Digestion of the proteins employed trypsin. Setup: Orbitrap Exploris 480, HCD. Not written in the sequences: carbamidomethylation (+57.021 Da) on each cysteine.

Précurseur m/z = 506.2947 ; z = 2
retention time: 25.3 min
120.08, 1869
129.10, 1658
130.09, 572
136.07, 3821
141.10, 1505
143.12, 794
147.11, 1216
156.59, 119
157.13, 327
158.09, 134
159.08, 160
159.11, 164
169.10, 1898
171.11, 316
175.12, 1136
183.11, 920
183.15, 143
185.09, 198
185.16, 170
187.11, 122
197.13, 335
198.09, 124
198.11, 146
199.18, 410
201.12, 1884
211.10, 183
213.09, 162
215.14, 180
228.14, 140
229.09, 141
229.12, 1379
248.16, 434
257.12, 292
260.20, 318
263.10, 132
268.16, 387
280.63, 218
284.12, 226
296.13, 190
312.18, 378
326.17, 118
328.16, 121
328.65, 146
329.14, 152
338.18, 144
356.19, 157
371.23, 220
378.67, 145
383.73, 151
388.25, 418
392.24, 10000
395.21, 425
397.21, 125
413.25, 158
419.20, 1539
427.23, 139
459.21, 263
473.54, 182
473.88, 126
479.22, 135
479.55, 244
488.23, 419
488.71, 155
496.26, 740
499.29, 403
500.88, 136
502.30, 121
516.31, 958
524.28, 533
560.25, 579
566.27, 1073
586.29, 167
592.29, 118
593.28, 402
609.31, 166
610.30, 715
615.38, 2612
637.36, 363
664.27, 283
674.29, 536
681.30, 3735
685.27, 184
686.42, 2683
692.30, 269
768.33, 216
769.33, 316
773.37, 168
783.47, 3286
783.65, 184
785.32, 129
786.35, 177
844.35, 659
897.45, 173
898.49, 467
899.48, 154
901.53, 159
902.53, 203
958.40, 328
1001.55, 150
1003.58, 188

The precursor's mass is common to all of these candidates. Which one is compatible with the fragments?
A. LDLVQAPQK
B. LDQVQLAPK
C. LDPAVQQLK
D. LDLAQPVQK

Selected: C, LDPAVQQLK.

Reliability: confident, 99%
Assigned peaks: y1-H2O (129.10), y1-NH3 (130.09), int PA-CO (141.10), int AV-CO (143.12), y1 (147.11), int PA (169.10), int AV (171.11), int DP-CO (185.09), a2 (201.12), int DP (213.09), int VQ (228.14), b2 (229.12), int QQ (257.12), y2 (260.20), int PAV (268.16), int DPA (284.12), b3 (326.17), int VQQ (356.19), y3-NH3 (371.23), y7-NH3(2+) (383.73), y3 (388.25), y7(2+) (392.24), int AVQQ (427.23), y4-NH3 (499.29), y4 (516.31), int PAVQQ (524.28), y5 (615.38), int PAVQQL (637.36), y6 (686.42), y7 (783.47), y8 (898.49)